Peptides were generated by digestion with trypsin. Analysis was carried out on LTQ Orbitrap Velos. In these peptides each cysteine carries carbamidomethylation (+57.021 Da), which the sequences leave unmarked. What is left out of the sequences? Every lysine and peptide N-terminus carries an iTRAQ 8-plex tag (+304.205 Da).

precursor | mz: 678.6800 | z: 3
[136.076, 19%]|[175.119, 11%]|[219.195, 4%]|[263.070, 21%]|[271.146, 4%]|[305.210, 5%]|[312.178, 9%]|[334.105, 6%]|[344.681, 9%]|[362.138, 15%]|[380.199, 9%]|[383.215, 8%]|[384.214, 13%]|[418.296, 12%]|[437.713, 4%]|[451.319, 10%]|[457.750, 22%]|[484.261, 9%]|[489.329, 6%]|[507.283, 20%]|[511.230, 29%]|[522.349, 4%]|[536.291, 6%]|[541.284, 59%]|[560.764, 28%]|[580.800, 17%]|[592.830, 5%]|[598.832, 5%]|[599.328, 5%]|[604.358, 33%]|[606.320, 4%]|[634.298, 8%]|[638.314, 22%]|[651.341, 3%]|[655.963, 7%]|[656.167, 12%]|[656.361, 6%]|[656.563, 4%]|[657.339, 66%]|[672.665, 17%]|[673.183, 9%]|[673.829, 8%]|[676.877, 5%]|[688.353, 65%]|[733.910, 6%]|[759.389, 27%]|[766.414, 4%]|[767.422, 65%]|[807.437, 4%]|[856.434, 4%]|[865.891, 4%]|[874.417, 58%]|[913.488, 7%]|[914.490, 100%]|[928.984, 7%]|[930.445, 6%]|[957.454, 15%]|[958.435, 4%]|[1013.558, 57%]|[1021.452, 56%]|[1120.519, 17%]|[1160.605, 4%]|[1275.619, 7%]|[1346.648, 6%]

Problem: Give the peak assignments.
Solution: 914.490 b5, 657.339 prec-CH4SO 3+, 767.422 b4, 688.353 y6, 541.284 y5, 874.417 y8, 1013.558 b6, 1021.452 y9, 604.358 b3, 511.230 y9 2+, 560.764 y10 2+, 759.389 y7, 263.070 internal M[+15.9949]D, 136.076 imm Y, 672.665 prec-H2O 3+, 1120.519 y10, 957.454 y9-CH4SO, 362.138 internal VM[+15.9949]D, 418.296 b1, 175.119 y1, 484.261 y4, 312.178 y2, 344.681 y6 2+, 380.199 y7 2+, 383.215 y3, 634.298 y11 2+, 1275.619 b8, 1346.648 b9, 334.105 internal M[+15.9949]DA, 930.445 b14 2+, 489.329 b2, 305.210 whole tag, 271.146 y5 2+, 1160.605 b7, 437.713 y8 2+

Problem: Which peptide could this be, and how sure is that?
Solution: LADYFVM[+15.9949]DAFGTAHR (good, 90%)

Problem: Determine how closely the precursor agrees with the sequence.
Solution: Calculated m/z 678.6734 implies an error of +9.7 ppm.